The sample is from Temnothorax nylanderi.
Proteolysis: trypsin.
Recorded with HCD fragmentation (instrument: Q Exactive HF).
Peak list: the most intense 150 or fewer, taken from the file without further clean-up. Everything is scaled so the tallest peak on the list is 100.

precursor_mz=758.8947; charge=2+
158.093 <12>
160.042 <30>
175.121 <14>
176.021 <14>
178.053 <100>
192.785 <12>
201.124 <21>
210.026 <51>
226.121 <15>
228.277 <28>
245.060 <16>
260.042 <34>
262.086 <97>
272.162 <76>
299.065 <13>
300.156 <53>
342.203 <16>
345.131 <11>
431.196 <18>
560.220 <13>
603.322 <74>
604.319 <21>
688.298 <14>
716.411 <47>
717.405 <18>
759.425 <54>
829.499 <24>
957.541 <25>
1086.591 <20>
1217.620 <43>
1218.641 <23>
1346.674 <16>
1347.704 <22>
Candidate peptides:
1) (cam)-LEMEQLIGSINGR (likely)
Observed mass: 1515.775 Da
Annotation: y1-NH3 = 158.093, y1 = 175.121, SI internal = 201.124, a2 = 272.162, b2 = 300.156, b3 = 431.196, y6 = 603.322, b5 = 688.298, y7 = 716.411, y8 = 829.499, y9 = 957.541, y10 = 1086.591, y12 = 1346.674